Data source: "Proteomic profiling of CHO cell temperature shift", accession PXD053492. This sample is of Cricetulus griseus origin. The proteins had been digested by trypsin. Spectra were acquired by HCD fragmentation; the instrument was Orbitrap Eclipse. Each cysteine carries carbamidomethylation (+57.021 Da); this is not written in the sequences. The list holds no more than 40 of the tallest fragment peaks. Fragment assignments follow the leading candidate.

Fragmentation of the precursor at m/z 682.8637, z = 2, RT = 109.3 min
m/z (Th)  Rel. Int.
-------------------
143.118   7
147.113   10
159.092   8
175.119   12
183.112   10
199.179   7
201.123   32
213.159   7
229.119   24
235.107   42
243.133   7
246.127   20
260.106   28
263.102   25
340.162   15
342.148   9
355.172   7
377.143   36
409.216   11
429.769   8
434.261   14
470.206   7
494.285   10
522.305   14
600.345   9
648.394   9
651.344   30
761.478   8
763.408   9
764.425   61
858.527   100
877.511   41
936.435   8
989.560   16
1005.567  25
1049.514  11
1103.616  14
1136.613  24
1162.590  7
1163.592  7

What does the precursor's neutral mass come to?
The calculation (m/z − 1.00728) × 2 returns 1363.713 Da.

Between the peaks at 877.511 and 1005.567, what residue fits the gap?
Measured gap 128.056 versus residue mass 128.059: a match to glutamine (Q).

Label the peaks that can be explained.
175.119 y1; 201.123 a2; 229.119 b2; 342.148 b3-H2O; 409.216 y3; 470.206 b4-H2O; 494.285 y8-H2O 2+; 522.305 y4; 651.344 y5; 764.425 y6; 877.511 y7; 1005.567 y8; 1136.613 y9

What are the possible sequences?
EVMQILELYAR, probability 99%

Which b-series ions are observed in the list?
b2.

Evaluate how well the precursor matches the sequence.
Taking 682.8658 as the calculated m/z, the error equals -3.0 ppm.

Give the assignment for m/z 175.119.
mz=175.119; ion=y1; description=the last residue (R), charge 1+

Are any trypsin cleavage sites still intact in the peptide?
No missed sites.